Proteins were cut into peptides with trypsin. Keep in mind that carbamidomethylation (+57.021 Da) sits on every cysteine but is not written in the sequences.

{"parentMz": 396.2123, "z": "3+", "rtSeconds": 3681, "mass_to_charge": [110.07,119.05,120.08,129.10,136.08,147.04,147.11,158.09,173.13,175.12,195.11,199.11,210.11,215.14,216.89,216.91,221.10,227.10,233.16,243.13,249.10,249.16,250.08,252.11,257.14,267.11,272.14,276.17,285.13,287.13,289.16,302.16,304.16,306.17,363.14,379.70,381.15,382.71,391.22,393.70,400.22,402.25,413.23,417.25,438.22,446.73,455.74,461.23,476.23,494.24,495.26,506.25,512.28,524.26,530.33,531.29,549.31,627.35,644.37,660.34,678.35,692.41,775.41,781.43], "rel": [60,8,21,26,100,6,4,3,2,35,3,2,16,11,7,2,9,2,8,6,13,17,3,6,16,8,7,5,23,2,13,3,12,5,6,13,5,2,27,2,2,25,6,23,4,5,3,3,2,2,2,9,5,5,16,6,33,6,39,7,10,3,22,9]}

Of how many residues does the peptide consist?
9 amino acid residues.

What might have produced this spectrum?
YLEHNILER
Match confidence: 0.99

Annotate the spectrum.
{"imm. H": 110.07, "imm. Y": 136.08, "y_1-NH3": 158.09, "y_1": 175.12, "internal LE-CO": 215.14, "internal LE": 243.13, "internal EH-H2O": 249.10, "a_2": 249.16, "internal HN": 252.11, "internal EH": 267.11, "y_2-NH3": 287.13, "y_2": 304.16, "internal EHN-H2O": 363.14, "internal EHN": 381.15, "y_6-NH3 2+": 382.71, "y_6 2+": 391.22, "y_3-NH3": 400.22, "y_3": 417.25, "y_7-H2O 2+": 446.73, "y_7 2+": 455.74, "internal LEHN": 494.24, "y_8 2+": 512.28, "y_4": 530.33, "y_5-NH3": 627.35, "y_5": 644.37, "y_6": 781.43}

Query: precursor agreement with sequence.
The calculated m/z is 396.2120, so the error is +0.7 ppm.

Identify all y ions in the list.
y1, y2, y3, y4, y5, y6, y7 and y8.